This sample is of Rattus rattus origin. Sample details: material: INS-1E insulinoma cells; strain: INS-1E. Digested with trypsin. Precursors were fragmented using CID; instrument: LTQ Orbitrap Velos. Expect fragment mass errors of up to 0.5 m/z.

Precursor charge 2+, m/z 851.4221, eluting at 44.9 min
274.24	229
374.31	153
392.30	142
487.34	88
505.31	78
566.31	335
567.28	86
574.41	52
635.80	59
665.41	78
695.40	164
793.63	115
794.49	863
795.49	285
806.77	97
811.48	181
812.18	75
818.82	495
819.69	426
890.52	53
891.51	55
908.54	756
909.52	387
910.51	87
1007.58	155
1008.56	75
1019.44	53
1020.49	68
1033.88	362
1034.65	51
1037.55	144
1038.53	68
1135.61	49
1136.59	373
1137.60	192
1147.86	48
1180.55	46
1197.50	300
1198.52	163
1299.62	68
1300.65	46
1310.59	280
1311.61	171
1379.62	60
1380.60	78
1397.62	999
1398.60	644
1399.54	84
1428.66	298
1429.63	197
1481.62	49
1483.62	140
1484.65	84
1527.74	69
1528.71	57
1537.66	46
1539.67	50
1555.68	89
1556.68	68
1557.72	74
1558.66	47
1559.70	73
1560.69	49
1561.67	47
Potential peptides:
1. [iTRAQ8plex]-SLC[Carbamidomethyl]QDVEYEVR, probability 99%
Formula: C65[13C]7H116N19[15N]O25S
Matched intensity: 58%
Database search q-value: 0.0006
What each peak is: 274.24 (y(2)), 392.30 (b(1)), 487.34 (b(2)-H2O), 505.31 (b(2)), 566.31 (y(4)), 567.28 (y(4) iso1), 665.41 (b(3)), 695.40 (y(5)), 793.63 (b(4)), 794.49 (y(6)), 795.49 (y(6) iso1), 890.52 (b(5)-H2O), 908.54 (b(5)), 909.52 (y(7)), 910.51 (y(7) iso1), 1007.58 (b(6)), 1008.56 (b(6) iso1), 1019.44 (y(8)-H2O), 1020.49 (y(8)-NH3), 1037.55 (y(8)), 1038.53 (y(8) iso1), 1136.59 (b(7)), 1137.60 (b(7) iso1), 1180.55 (y(9)-NH3), 1197.50 (y(9)), 1198.52 (y(9) iso1), 1299.62 (b(8)), 1300.65 (b(8) iso1), 1310.59 (y(10)), 1311.61 (y(10) iso1), 1428.66 (b(9)), 1429.63 (b(9) iso1), 1527.74 (b(10)), 1528.71 (b(10) iso1)